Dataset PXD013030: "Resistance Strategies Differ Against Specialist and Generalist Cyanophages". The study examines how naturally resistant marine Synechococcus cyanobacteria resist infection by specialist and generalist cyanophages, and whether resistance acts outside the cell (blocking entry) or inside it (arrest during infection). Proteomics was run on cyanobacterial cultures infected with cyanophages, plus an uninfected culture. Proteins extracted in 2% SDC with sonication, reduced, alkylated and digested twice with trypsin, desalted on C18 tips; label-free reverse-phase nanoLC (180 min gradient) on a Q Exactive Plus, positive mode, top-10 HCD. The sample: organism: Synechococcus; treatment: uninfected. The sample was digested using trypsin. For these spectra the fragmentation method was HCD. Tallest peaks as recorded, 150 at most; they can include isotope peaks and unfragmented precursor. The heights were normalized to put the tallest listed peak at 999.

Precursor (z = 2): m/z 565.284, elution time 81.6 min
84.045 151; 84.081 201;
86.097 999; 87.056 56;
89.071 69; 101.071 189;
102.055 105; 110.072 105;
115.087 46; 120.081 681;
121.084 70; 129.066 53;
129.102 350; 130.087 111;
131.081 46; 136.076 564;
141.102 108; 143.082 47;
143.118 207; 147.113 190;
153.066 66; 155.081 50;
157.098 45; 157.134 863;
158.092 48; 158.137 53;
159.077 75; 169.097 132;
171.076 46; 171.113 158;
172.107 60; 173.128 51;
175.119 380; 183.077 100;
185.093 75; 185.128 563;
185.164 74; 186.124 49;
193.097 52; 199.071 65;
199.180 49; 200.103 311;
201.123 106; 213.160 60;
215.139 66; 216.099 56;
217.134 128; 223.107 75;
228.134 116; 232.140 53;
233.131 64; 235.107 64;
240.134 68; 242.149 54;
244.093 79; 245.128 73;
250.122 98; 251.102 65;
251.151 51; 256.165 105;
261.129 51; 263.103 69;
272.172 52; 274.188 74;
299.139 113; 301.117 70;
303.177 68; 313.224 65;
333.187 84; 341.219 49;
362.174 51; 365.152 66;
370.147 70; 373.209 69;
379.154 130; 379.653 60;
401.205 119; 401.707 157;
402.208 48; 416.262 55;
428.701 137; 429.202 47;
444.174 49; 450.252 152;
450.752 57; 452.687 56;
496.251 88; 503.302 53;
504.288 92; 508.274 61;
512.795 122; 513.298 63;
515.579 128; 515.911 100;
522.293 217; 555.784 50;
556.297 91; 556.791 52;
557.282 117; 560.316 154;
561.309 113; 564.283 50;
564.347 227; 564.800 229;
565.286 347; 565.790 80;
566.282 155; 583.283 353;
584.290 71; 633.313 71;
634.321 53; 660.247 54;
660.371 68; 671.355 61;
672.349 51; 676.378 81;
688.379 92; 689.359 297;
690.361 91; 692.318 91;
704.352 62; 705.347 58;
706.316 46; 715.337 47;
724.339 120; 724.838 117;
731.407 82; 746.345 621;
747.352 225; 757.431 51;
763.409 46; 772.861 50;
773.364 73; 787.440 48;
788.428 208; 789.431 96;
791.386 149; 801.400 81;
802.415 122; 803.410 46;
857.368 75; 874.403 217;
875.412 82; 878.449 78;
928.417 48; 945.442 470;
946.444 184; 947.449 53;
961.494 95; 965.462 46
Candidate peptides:
- AIAQYSYTGR (very strong)
PTMs: none; Molecular formula: C50H76N14O16; Intensity explained: 38%; Bonds covered: 8 of 9; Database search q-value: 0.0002; Measured neutral mass: 1128.553 Da
Matched peaks: Imm-Q-NH3 (84.045), Imm-L/I (86.097), Imm-Q (101.071), Imm-Y (136.076), a2 (157.134), y1-NH3 (158.092), a2 isotope (158.137), y1 (175.119), b2 (185.128), y2 (232.140), b3 (256.165), y3 (333.187), y7-H2O++ (428.701), y7-H2O++ isotope (429.202), y4 (496.251), precursor++ (565.286), precursor++ isotope (565.790), y5 (583.283), y5 isotope (584.290), y6 (746.345), y6 isotope (747.352), y7 (874.403), y7 isotope (875.412), y8-NH3 (928.417), y8 (945.442), y8 isotope (946.444), y8 2nd isotope (947.449)